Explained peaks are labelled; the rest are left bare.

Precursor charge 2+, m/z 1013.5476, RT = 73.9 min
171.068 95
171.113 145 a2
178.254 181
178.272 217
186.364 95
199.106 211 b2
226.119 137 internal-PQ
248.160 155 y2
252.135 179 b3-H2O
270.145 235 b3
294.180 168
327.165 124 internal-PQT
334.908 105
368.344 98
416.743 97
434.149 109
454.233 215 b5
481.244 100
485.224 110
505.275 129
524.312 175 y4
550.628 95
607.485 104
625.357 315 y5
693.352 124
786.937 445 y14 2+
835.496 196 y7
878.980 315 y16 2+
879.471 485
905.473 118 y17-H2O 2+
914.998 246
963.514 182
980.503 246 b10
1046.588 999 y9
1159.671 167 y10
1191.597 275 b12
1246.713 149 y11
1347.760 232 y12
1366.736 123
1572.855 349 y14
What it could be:
#1 TPAPSPQTSLPNPITYLTK	99%
Modified residues: none | Elemental formula: C92H148N22O29 | Calculated monoisotopic mass: 2025.0783 Da | Explained intensity: 65% | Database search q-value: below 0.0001 | Organism: Mus musculus | Residues whose order the peaks leave open: T1-P2, P4-S5, P6-Q7, P11-N12, P13-I14, Y16-L17, T18-K19

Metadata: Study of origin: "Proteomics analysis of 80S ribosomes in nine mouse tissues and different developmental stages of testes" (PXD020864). Sample: Mus musculus. Digestion enzyme: trypsin. How were the spectra acquired? On Orbitrap Fusion Lumos, using HCD.